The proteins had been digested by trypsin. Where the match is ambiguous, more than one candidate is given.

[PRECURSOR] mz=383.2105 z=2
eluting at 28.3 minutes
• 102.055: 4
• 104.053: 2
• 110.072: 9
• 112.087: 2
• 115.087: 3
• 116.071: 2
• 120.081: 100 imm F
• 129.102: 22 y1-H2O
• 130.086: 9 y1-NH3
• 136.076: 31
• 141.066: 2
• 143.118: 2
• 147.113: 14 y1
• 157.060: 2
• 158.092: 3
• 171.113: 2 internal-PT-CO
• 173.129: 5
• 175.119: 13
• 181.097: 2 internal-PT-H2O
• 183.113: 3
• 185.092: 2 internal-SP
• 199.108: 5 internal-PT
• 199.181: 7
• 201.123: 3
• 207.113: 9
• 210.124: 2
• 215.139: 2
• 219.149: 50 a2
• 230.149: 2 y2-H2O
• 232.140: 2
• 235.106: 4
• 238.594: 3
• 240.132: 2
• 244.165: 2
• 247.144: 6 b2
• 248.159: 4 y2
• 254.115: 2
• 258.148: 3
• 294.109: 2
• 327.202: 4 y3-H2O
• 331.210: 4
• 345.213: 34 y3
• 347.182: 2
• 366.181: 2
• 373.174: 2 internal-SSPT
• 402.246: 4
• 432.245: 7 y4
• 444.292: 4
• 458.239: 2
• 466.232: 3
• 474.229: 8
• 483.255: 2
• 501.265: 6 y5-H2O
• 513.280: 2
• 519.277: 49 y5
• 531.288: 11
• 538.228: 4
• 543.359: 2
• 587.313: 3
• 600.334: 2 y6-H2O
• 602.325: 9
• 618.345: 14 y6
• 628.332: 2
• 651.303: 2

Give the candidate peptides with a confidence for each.
  FVSSPTK	99%
Probably mixed in: YAEAVGR/2 at m/z 383.20, with y1 175.12, y2 232.14, b2 235.11, y3 331.21, y4 402.25, y5 531.29, y6 602.33